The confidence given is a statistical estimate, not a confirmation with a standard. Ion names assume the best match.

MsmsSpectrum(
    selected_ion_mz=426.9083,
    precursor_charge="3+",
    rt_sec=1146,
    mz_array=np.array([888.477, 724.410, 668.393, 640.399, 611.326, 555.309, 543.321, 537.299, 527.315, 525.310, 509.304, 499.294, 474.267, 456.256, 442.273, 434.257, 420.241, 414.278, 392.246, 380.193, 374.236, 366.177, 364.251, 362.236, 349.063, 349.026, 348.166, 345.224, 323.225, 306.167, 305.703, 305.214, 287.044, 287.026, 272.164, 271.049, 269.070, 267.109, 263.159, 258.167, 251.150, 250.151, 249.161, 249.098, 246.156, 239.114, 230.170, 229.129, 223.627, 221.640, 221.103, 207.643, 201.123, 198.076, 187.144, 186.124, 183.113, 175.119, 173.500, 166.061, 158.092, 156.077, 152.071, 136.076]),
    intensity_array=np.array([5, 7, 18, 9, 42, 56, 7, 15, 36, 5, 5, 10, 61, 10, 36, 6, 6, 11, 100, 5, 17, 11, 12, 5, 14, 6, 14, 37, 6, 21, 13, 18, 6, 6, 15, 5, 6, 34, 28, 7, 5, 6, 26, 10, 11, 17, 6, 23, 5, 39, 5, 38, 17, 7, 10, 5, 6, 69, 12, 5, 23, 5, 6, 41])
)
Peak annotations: 175.119 (y1), 246.156 (y2), 345.224 (y3), 474.267 (y4), 611.326 (y5), 306.167 (y5^2+), 724.410 (y6), 392.246 (b1), 555.309 (b2), 668.393 (b3), 158.092 (y1-NH3), 229.129 (y2-NH3), 456.256 (y4-H2O), 537.299 (b2-H2O), 364.251 (a1), 527.315 (a2), 640.399 (a3), 239.114 (int. HE-CO), 249.098 (int. HE-H2O), 251.150 (int. IH), 267.109 (int. HE), 348.166 (int. HEV-H2O), 366.177 (int. HEV), 380.193 (int. IHE), 136.076 (immonium Y), 305.214 (intact tag)
Top candidate: (tmtpro)-SYIHEVAR
Confidence in the match: secure, 99%
Elemental formula: C51[13C]7H92N14[15N]2O16
Theoretical neutral mass: 1277.7053 Da
Error: -1.7 ppm
Matched intensity: 63%
Species: Rattus norvegicus
Neutral mass: 1277.703 Da

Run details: The material is from Rattus norvegicus. The protein sample was treated with trypsin for digestion. Instrument: Orbitrap Fusion, HCD.